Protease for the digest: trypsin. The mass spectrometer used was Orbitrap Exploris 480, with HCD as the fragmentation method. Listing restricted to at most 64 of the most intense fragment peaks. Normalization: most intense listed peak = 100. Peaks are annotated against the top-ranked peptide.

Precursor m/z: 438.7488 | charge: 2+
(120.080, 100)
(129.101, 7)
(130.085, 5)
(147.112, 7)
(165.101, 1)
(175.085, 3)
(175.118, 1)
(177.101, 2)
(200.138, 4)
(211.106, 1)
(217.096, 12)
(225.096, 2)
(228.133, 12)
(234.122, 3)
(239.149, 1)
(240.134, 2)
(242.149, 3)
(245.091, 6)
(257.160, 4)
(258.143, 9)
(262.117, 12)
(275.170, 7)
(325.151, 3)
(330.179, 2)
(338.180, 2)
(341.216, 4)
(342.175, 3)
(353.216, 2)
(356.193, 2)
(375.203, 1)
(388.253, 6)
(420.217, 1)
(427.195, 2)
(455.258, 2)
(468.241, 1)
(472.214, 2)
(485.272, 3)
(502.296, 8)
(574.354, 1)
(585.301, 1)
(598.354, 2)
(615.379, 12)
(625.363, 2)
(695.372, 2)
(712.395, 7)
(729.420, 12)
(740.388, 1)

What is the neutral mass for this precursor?
875.483 Da, which is the difference m/z − 1.00728 multiplied by 2.

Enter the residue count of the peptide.
Residues: 7.

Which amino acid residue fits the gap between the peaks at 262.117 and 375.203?
gap=113.086; residue=leucine or isoleucine (L/I); residue mass=113.084

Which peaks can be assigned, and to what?
ion	m/z
imm. F	120.080
y1-H2O+	129.101
y1-NH3+	130.085
y1+	147.112
NL-CO internal	200.138
NL internal	228.133
a2+	234.122
LQ internal	242.149
b2-NH3+	245.091
y2-H2O+	257.160
y2-NH3+	258.143
b2+	262.117
y2+	275.170
LNL internal	341.216
NLN internal	342.175
NLQ internal	356.193
b3+	375.203
y3+	388.253
NLNL internal	455.258
b4-NH3+	472.214
y4-NH3+	485.272
y4+	502.296
b5-NH3+	585.301
y5-NH3+	598.354
y5+	615.379
y6-NH3+	712.395
y6+	729.420

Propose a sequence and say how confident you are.
FNLNLQK - confident

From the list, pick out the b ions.
b2 and b3.